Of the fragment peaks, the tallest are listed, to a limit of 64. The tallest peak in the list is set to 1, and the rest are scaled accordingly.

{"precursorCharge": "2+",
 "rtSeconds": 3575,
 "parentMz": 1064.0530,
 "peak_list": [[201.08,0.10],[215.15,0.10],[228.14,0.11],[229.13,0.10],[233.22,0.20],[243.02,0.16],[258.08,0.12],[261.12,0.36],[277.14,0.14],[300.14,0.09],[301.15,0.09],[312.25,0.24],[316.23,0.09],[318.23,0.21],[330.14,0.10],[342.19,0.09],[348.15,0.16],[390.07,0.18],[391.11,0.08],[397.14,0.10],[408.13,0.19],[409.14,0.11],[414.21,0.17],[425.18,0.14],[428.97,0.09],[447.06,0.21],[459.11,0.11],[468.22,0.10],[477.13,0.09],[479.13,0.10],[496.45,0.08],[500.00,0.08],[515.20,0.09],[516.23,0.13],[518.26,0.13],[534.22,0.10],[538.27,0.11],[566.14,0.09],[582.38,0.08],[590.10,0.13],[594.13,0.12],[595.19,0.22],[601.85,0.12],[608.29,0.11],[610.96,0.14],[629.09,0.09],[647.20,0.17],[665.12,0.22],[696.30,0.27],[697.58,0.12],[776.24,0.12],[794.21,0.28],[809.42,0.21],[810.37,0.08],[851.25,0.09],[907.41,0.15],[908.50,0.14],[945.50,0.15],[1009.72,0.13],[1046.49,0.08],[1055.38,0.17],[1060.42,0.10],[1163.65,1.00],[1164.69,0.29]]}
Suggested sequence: GEMEFAEIGPGTVLTGLIHR
Confidence: near certain
Modifications: none | Calculated mass: 2126.0830 Da | Precursor mass error: +4.0 ppm | Intensity explained: 46% | Protein match: Polyketide biosynthesis protein PksE (pksE, O34787) | Protein's organism: Bacillus subtilis | Stretches of unproven order: G1-E4, P10-T12, H19-R20
Fragment matches:
- y2, 312.25
- y3-NH3, 408.13
- y3, 425.18
- b4, 447.06
- y4, 538.27
- a5, 566.14
- y11++, 582.38
- b5, 594.13
- y5, 595.19
- y12++, 610.96
- b6-H2O, 647.20
- b6, 665.12
- y6, 696.30
- b7-H2O, 776.24
- b7, 794.21
- y7, 809.42
- y7 13C, 810.37
- b8, 907.41
- y8, 908.50
- y11, 1163.65
- y11 13C, 1164.69

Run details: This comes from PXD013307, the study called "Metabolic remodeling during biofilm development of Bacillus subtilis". The material is from Bacillus subtilis subsp. subtilis NCIB 3610 = ATCC 6051 = DSM 10. Sample details: strain: NCIB 3610; material: pellicle biofilm cells; time: 28 h. The digest was prepared with trypsin. Tandem mass spectra were obtained by HCD. Low-resolution MS/MS; allow 0.5 m/z on fragment masses.